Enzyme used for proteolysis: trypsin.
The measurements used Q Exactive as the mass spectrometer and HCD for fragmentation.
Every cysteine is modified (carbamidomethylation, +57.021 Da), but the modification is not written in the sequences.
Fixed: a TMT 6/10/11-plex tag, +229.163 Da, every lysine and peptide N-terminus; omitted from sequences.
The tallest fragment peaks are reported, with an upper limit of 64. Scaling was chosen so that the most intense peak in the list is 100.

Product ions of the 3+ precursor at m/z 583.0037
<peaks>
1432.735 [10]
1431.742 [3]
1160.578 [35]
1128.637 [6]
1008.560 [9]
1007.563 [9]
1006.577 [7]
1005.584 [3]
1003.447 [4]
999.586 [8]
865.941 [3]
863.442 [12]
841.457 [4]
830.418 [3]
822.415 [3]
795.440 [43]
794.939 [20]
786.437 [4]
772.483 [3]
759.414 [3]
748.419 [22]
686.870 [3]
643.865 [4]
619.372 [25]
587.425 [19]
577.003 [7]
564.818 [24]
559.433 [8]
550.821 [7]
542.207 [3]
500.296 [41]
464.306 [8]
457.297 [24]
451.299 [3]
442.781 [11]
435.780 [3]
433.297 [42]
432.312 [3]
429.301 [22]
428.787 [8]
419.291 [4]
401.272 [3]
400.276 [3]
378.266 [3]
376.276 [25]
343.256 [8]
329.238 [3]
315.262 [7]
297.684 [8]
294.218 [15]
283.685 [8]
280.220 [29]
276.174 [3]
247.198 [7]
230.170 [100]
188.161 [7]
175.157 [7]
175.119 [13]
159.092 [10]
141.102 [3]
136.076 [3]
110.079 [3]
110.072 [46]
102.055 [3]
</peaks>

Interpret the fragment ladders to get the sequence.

The precursor sits at m/z 583.0037 with charge 3+, so the neutral mass is 1745.989 Da.

y series, read from the C-terminus, beginning at water plus a proton (19.018):
y1 376.276: +357.258 = K(+229.16)
y2 433.297: +57.021 = G
y3 619.372: +186.075 = W
y4 748.419: +129.047 = E
y5 863.442: +115.023 = D
y(n) 1160.578: +297.136 = an open gap
Last y -> MH+ (whole peptide): 586.42 = K(+229.16) with the terminal +229.16

Reading the b ions from the N-terminus, with a proton (1.007) as the start:
b1 587.425: +586.418 = K(+229.16) with the terminal +229.16
b(n) 999.586: +412.161 = an open gap
b(n) 1128.637: +129.051 = E
Mass difference, last b ion to MH+ minus H2O: 600.35 = an open gap

These steps get as far as K<gap 297.136>DEWGK, leaving the gaps open.

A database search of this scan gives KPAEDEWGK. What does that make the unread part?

- PAE: calculated 297.132, observed 297.136
The peptide's calculated mass is 1745.992 Da.

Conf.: 0.99
Peak labels:
102.055: imm. E
159.092: imm. W
230.170: whole tag
294.218: b1^2
376.276: y1
378.266: b3^2
433.297: y2
442.781: b4^2
500.296: b5^2
542.207: internal-PAEDE
559.433: a1
564.818: b6^2
577.003: prec-18^3
587.425: b1
619.372: y3
748.419: y4
863.442: y5
999.586: b5
1128.637: b6
1160.578: y8